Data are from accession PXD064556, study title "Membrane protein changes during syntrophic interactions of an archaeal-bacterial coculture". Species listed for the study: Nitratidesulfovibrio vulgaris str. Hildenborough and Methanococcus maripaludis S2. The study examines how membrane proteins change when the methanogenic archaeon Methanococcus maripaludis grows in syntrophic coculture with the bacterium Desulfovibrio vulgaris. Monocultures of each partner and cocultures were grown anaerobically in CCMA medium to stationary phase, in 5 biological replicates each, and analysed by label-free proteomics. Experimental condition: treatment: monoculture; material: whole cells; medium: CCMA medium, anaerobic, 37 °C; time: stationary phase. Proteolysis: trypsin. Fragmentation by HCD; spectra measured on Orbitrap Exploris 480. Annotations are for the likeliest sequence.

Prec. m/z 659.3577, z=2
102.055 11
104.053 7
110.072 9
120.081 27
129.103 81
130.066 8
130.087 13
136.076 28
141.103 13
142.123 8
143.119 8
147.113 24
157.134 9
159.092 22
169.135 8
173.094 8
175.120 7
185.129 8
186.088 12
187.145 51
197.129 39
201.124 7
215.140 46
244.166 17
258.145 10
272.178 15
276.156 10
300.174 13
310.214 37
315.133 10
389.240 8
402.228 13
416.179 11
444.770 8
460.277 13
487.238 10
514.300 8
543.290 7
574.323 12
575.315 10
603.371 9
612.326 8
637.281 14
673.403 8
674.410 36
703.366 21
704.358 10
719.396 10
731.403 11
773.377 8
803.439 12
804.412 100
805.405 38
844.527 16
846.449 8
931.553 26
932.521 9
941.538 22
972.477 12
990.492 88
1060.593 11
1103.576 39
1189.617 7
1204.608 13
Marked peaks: 147.113: y1+ +K, 276.156: y2+ +E, 389.240: y3+ +I, 460.277: y4+ +A, 574.323: y5+ +N, 703.366: y6+ +E, 804.412: y7+ +T, 990.492: y8+ +W, 1103.576: y9+ +L, 215.140: b2+ +LT, 514.300: b4+ +LW, 129.103: y1-H2O+, 130.087: y1-NH3+, 258.145: y2-H2O+, 972.477: y8-H2O+, 487.238: y8-NH3++, 543.290: y9-H2O++, 197.129: b2-H2O+, 310.214: b3-H2O+, 187.145: a2+, 157.134: int(AI-CO), 185.129: int(AI), 186.088: int(NA), 272.178: int(LW-CO), 300.174: int(LW), 315.133: int(ENA), 416.179: int(TENA), 102.055: imm E, 159.092: imm W
Top candidate: LTLWTENAIEK - almost certain
Calculated monoisotopic mass: 1316.6976 Da; Precursor mass error: +2.4 ppm; Matched intensity: 62%; Bond coverage: 9 of 10; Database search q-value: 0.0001; Taxon: Methanococcus maripaludis
Probably co-isolated: KNKFGLDIESGIALETIK/3 at m/z 659.38, with 603.371: y5+, 674.410: y6+, 803.439: b7+, 931.553: y9+, 1060.593: y10+, 1189.617: b11+